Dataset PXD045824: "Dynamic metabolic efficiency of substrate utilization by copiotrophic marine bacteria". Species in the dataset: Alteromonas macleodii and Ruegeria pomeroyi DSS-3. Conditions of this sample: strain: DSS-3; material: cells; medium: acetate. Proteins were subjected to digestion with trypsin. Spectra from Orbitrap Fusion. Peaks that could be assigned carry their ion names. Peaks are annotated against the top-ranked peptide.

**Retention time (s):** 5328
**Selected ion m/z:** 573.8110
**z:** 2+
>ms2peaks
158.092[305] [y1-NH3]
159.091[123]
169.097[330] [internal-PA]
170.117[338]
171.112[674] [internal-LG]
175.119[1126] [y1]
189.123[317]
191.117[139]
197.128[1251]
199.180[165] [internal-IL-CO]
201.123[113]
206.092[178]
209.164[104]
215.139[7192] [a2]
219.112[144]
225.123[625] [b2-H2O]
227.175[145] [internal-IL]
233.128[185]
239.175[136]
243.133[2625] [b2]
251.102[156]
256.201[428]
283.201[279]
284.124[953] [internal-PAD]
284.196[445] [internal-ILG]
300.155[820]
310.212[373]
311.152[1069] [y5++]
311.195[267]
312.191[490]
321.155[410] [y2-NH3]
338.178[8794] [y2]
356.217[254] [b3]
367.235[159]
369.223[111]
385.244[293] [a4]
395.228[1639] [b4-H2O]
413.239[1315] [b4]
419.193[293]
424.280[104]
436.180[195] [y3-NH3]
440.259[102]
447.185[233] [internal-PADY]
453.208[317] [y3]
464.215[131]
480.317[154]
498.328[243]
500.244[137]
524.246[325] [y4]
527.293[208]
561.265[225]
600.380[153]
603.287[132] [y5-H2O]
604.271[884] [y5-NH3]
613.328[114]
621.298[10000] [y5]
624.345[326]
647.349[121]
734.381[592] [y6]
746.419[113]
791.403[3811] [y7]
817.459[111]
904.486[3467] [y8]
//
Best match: EILGIPADYR
Assignment confidence: firm, 99%
Also possible: none in contention
Modifications: none; Calculated monoisotopic mass: 1145.6081 Da; Precursor mass error: -0.5 ppm; Backbone bonds with an ion: 8 of 9; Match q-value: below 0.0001; Taxon: Ruegeria pomeroyi